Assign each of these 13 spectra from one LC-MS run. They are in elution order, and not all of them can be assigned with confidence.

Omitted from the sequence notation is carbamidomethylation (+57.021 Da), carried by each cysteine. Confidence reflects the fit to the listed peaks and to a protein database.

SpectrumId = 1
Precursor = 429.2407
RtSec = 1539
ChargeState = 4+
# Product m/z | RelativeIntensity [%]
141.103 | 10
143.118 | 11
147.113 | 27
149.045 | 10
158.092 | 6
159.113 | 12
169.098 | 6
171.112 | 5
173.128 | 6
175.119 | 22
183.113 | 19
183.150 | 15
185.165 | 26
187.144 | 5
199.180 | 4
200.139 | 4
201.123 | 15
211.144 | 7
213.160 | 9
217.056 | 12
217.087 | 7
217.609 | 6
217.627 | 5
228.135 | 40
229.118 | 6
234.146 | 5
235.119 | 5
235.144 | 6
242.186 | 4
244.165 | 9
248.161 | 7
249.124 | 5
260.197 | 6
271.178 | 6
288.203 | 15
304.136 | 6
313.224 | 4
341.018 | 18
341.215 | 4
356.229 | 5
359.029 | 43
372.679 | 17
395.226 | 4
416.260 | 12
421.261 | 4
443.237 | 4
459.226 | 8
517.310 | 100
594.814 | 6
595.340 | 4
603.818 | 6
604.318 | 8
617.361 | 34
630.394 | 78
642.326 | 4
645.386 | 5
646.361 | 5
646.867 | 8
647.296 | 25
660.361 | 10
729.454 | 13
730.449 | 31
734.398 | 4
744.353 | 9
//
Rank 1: unassigned

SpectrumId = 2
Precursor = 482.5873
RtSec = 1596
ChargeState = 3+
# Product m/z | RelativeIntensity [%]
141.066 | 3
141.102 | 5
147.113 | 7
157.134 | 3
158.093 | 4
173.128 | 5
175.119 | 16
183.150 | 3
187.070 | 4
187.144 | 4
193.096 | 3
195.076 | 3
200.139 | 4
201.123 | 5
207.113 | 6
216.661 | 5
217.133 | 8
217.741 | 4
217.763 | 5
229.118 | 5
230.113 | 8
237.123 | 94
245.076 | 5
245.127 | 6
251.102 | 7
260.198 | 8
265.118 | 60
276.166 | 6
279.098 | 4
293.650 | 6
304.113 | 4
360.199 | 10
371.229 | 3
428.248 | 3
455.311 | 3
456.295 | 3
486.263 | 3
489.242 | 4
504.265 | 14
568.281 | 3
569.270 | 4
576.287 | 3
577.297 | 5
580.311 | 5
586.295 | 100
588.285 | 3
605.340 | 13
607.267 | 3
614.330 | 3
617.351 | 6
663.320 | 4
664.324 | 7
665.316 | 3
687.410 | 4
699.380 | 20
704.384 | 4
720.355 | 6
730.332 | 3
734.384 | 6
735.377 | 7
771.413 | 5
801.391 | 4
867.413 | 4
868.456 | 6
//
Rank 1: AKVEAENSLDELK
Conf.: 0.90
Modified residues: none
Calculated mass: 1444.7409 Da
Protein: CD2 associated protein (CD2AP, A0A3Q1ME19)
Identified fragments: 504.265 y4; 260.198 y2; 147.113 y1; 617.351 y5; 141.102 b3-H2O++; 704.384 y6; 200.139 b2; 428.248 b4; 371.229 y3-H2O

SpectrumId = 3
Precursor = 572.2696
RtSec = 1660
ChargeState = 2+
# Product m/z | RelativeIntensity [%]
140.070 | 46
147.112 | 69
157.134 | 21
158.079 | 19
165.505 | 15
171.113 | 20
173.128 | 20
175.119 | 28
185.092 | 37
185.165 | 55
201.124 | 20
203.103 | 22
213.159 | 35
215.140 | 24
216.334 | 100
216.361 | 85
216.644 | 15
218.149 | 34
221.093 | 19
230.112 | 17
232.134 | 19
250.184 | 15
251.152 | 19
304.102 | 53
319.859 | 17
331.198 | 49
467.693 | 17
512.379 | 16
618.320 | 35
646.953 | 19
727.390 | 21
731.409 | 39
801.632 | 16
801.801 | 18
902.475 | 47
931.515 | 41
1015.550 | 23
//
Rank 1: unassigned

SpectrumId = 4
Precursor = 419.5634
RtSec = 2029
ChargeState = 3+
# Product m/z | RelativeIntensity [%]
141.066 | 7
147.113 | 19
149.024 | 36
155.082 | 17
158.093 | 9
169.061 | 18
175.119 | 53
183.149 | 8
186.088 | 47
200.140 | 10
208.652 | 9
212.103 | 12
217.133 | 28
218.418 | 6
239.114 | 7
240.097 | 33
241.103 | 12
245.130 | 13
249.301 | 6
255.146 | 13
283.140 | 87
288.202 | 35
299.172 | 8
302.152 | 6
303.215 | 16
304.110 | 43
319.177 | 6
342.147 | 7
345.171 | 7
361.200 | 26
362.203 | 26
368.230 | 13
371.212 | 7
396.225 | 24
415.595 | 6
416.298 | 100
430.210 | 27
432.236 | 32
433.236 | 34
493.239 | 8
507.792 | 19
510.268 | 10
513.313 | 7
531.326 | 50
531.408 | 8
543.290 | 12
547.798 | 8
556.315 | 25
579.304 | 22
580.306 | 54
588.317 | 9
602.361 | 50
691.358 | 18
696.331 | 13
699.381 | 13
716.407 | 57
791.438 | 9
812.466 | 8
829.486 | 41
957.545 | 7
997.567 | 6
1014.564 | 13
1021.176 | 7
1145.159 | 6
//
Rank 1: unassigned
Part of the spectrum fits: FPGQLNADLRK/3 at m/z 420.24, with 147.113 y1; 245.130 b2; 302.152 b3; 303.215 y2; 416.298 y3; 430.210 b4; 531.326 y4; 543.290 b5; 602.361 y5; 716.407 y6; 829.486 y7; 957.545 y8; 1014.564 y9

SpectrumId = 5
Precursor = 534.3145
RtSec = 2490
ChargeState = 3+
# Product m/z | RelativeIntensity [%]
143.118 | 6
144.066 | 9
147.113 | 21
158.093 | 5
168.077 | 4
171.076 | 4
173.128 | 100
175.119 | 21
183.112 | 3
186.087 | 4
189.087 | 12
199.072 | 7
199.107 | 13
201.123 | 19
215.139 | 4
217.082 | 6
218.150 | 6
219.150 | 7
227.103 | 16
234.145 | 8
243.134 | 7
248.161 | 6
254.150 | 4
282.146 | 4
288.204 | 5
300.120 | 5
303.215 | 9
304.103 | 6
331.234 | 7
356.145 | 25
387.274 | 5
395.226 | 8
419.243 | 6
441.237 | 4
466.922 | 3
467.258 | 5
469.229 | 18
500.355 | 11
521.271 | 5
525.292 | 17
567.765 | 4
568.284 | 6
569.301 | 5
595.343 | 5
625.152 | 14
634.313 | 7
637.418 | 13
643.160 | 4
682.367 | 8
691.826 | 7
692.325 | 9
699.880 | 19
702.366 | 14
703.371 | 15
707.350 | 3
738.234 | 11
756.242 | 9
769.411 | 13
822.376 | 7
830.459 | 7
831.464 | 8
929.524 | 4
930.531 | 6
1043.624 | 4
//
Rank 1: no peptide assigned

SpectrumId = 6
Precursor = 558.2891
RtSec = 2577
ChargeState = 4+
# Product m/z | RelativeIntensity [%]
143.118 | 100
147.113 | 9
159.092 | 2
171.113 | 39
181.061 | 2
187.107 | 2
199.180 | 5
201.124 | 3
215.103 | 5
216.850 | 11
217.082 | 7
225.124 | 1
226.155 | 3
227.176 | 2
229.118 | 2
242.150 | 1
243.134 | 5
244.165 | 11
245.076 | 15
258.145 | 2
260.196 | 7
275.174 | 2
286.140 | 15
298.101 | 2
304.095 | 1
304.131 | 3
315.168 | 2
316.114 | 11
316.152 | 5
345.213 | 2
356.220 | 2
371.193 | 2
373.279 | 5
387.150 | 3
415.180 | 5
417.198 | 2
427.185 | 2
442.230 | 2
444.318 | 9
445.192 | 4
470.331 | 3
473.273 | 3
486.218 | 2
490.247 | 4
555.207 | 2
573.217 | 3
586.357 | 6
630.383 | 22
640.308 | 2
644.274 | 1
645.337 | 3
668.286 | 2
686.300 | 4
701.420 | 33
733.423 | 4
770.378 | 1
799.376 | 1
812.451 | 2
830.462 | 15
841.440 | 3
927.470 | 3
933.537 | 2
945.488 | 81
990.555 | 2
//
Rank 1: no peptide assigned
Part of the spectrum fits: AVDEAADALLK/2 at m/z 558.30, with 147.113 y1; 171.113 b2; 260.196 y2; 286.140 b3; 373.279 y3; 415.180 b4; 444.318 y4; 486.218 b5; 630.383 y6; 701.420 y7; 830.462 y8; 945.488 y9

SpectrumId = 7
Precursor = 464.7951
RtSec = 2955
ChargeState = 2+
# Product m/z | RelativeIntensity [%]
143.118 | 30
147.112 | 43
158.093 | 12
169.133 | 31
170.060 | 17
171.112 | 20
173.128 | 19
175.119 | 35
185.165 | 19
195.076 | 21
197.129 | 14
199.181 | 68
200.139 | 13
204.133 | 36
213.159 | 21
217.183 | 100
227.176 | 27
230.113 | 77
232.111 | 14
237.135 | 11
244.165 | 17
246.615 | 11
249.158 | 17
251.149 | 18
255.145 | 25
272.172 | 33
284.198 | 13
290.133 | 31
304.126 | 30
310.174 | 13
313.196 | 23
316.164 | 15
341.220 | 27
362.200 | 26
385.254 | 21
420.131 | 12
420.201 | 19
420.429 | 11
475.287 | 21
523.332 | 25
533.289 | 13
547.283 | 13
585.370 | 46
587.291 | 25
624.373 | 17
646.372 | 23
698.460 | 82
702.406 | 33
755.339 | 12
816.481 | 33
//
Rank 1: ILNILTNK
Conf.: 0.50
Identified fragments: 199.181 a2; 147.112 y1; 702.406 y6; 341.220 b3; 227.176 b2; 362.200 y3; 475.287 y4

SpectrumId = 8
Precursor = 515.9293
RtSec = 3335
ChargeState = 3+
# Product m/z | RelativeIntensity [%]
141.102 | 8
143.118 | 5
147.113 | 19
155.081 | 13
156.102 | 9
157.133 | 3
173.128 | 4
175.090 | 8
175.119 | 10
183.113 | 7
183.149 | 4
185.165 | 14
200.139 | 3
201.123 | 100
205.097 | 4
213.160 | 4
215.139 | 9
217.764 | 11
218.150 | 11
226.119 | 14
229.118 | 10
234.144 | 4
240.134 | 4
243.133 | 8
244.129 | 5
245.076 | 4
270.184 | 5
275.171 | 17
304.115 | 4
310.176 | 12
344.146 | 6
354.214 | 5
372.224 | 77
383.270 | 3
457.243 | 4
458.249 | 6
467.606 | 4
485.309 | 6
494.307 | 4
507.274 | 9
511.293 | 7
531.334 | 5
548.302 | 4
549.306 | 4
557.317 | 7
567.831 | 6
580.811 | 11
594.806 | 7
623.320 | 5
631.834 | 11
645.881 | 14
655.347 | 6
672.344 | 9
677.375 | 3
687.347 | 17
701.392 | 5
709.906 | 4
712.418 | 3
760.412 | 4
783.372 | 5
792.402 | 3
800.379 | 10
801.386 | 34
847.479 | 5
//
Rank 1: AMELVQNFHLESK
Conf.: 0.25
Identified fragments: 147.113 y1; 672.344 b6; 175.090 a2; 760.412 y6; 234.144 y2

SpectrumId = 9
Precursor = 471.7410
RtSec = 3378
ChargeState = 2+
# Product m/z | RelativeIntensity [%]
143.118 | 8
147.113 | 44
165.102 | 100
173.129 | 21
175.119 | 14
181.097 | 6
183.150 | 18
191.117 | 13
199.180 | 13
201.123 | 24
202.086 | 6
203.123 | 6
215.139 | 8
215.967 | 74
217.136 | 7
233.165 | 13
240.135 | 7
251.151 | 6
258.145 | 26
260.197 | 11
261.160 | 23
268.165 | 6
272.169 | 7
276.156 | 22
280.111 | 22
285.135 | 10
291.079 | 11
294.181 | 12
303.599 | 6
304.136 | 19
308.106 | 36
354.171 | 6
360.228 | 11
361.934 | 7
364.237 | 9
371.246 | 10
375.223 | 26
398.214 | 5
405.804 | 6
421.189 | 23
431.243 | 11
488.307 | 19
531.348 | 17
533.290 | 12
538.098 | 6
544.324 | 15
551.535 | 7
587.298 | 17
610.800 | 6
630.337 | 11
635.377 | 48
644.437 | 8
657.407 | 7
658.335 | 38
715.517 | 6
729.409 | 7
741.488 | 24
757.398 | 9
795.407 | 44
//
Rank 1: FCFLVEK
Conf.: 0.98
Modified residues: only the fixed ones
Calculated mass: 941.4681 Da
Protein: BAR/IMD domain-containing adapter protein 2 (BAIAP2, Q5EAD0)
Identified fragments: 635.377 y5; 147.113 y1; 795.407 y6; 308.106 b2; 375.223 y3; 258.145 y2-H2O; 421.189 internal CFL; 276.156 y2; 280.111 a2; 488.307 y4; 360.228 internal FLV
Another precursor seems to contribute: MREVAAVLLHFK/3 at m/z 471.94, with 294.181 y2; 431.243 y3; 544.324 y4; 587.298 b5; 657.407 y5; 658.335 b6; 757.398 b7

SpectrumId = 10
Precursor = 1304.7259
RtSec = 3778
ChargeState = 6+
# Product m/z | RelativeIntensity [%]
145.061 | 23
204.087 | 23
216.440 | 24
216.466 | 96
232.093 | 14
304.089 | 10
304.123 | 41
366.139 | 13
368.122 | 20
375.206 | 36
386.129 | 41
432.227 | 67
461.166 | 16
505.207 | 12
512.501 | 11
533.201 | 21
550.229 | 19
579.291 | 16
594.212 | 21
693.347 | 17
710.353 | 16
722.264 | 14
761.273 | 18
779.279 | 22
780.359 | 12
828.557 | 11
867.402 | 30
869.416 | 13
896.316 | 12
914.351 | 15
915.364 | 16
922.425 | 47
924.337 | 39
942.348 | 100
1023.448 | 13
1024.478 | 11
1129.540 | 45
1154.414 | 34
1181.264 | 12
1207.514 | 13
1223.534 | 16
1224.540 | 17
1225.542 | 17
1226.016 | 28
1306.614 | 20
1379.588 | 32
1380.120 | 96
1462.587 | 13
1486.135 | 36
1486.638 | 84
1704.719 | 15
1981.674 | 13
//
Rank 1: no peptide assigned

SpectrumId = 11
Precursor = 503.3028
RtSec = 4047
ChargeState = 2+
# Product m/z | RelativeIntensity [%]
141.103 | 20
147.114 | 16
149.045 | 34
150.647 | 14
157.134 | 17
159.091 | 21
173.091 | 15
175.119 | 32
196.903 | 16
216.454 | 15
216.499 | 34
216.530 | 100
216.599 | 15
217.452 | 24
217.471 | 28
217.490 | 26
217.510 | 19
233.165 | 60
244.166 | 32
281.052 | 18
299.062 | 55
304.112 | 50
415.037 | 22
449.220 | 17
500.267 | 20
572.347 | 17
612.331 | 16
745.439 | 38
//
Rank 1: no peptide assigned

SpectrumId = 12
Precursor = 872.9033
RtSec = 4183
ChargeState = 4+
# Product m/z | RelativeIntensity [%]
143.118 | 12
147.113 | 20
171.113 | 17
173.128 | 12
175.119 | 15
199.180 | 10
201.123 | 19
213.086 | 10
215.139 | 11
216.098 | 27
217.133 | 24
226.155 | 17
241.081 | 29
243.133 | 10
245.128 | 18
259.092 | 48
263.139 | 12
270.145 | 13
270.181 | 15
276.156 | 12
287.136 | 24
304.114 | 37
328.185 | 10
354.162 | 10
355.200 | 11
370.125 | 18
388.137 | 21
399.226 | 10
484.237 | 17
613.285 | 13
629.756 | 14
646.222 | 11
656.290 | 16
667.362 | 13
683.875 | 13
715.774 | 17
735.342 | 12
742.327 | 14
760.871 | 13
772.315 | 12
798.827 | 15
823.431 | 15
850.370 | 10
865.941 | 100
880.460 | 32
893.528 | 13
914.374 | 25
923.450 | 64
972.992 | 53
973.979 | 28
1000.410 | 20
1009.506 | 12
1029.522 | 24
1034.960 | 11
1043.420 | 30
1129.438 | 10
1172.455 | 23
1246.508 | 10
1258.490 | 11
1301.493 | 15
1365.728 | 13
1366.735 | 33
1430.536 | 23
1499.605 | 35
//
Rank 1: unknown

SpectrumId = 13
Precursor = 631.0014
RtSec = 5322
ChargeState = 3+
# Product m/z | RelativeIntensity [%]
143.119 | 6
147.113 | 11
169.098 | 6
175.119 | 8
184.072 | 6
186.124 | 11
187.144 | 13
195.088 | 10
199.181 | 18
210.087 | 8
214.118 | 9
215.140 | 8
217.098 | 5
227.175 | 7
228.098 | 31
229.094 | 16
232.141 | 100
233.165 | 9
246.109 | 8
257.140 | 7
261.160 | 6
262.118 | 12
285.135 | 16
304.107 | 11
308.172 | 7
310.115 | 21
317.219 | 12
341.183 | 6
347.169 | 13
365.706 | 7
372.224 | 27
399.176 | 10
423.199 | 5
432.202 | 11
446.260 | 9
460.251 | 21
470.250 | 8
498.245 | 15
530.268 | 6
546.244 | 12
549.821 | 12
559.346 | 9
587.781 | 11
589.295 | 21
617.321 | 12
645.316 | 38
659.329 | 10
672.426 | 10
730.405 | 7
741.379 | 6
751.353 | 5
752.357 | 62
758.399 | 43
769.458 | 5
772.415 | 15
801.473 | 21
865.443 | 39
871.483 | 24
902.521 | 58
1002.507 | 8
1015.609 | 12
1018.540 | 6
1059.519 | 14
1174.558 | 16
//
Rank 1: no confident match
Part of the spectrum fits: VNFHFILFNNVDGHLYELDGR/4 at m/z 630.57, with 175.119 y1; 214.118 b2; 232.141 y2; 347.169 y3; 460.251 y4; 498.245 b4; 589.295 y5; 645.316 b5; 752.357 y6; 758.399 b6; 865.443 y7; 871.483 b7; 1059.519 y9

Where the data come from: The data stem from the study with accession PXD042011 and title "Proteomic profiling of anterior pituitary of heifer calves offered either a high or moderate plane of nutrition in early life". This one is from Bos taurus. The study asks how an enhanced plane of nutrition in early life affects the anterior pituitary proteome of heifer calves. Calves were fed a high or moderate plane of nutrition from 3 to 21 weeks of age. Anterior pituitary tissue was then harvested for label-free proteomics. Sample details: material: anterior pituitary; time: 21 weeks of age. The digest was prepared with trypsin. Instrument: Q Exactive HF, HCD.